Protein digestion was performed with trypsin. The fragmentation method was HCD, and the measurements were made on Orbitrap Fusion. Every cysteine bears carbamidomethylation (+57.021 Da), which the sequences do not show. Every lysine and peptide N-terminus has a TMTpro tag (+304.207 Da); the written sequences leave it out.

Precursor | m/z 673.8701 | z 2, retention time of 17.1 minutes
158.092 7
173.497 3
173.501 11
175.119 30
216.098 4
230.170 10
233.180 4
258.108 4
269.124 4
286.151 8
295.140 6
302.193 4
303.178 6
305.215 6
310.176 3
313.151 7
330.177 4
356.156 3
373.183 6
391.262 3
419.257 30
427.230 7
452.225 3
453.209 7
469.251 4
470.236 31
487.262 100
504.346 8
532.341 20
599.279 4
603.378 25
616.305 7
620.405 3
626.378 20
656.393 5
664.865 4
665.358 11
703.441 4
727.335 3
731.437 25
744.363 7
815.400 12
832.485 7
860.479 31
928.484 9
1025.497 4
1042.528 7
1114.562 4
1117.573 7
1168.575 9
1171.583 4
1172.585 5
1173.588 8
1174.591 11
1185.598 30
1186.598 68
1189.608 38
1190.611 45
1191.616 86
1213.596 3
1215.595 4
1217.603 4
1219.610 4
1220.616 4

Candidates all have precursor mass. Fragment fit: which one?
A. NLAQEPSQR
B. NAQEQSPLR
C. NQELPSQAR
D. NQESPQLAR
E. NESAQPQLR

Answer: A, NLAQEPSQR.

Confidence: confident
Identified fragments:
ion	m/z
y1-NH3	158.092
y1	175.119
int SQ	216.098
int QE	258.108
y2-NH3	286.151
int PSQ-H2O	295.140
y2	303.178
whole tag	305.215
int PSQ	313.151
y3-NH3	373.183
a1	391.262
b1	419.257
y4-H2O	469.251
y4-NH3	470.236
y4	487.262
a2	504.346
b2	532.341
y5-NH3	599.279
b3	603.378
y5	616.305
parent-H2O(2+)	664.865
parent-NH3(2+)	665.358
a4	703.441
y6-NH3	727.335
b4	731.437
y6	744.363
y7	815.400
a5	832.485
b5	860.479
y8	928.484